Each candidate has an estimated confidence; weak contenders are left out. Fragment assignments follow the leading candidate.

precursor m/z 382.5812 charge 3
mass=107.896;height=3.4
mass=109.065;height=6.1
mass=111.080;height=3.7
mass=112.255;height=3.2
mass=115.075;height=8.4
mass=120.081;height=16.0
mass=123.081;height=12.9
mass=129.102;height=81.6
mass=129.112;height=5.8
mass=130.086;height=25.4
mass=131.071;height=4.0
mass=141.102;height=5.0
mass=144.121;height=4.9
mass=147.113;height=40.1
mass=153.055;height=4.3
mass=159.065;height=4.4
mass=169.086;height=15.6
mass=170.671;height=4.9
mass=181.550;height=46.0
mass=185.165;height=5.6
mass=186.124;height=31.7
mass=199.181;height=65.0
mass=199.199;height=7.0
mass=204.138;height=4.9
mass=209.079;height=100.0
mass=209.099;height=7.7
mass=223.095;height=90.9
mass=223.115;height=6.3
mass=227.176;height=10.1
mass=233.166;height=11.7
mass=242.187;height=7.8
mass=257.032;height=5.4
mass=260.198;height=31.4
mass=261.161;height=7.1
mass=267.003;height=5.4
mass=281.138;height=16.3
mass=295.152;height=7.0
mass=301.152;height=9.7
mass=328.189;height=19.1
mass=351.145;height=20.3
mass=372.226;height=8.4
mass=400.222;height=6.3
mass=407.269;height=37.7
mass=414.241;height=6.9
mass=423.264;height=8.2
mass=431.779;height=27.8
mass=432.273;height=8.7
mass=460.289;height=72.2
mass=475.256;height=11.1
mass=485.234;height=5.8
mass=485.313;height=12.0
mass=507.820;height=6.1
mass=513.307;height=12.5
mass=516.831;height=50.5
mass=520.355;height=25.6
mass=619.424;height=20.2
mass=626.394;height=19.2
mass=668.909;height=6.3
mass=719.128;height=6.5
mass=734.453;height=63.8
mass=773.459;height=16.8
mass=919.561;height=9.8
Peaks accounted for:
120.08	imm. F
129.10	y1-H2O
130.09	y1-NH3
147.11	y1
186.12	GK internal
199.18	a2
204.14	y3 2+
227.18	b2
233.17	LF-CO internal
242.19	y2-H2O
260.20	y2
261.16	LF internal
301.15	GKD internal
328.19	DVL internal
400.22	GKDV internal
407.27	y3
414.24	LGKD internal
423.26	y7-NH3 2+
431.78	y7 2+
460.29	y8 2+
507.82	y9-H2O 2+
516.83	y9 2+
520.36	y4
619.42	y5
626.39	b6
734.45	y6
919.56	y8
Peptide: LLGKDVLFLK 0.99
Calculated mass: 1144.7220 Da | Mass error: -0.2 ppm | Matched intensity: 59% | Bond coverage: 9 of 9 | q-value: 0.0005 | Residues whose order the peaks leave open: none

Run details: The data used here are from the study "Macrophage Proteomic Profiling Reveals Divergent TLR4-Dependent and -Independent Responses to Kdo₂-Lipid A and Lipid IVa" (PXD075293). Sample from Mus musculus. Recorded for this sample: strain: immortalized bone-marrow-derived macrophages (iBMDM); material: cells; genotype: wild type; treatment: Pam3CSK4 priming then transfected Kdo2-lipid A (double stimulation); time: 6 h priming then 24 h transfection. The protease here was trypsin. The instrument in this experiment was LTQ Orbitrap Elite; ions were fragmented by HCD.